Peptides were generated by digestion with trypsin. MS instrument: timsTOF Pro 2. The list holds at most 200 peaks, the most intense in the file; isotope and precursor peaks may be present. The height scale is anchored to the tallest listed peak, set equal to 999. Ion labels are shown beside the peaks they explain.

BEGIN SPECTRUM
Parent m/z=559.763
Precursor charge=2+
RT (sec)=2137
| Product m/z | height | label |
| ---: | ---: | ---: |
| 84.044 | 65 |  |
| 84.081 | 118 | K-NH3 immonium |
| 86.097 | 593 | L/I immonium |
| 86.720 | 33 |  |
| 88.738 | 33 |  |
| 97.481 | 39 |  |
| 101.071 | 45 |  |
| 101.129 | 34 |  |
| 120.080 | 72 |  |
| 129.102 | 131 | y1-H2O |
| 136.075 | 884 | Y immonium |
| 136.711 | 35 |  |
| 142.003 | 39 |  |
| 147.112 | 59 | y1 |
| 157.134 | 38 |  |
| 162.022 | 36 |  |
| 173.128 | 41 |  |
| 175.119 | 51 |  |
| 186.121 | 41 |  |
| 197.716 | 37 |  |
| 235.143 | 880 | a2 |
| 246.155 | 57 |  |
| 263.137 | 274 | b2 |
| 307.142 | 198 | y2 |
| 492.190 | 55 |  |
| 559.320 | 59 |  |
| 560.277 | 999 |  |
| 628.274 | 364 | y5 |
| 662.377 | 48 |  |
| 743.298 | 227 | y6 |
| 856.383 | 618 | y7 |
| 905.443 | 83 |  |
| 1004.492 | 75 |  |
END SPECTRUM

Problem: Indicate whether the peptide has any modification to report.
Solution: Yes, the peptide carries carbamidomethylation on C8.

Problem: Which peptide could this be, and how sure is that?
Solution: YVIDTGYC(+57.02)K
Estimated probability: 99%

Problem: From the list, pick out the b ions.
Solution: b2.

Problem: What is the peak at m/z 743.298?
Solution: m/z 743.298, ion y6, the last 6 residues (DTGYCK), charge 1+.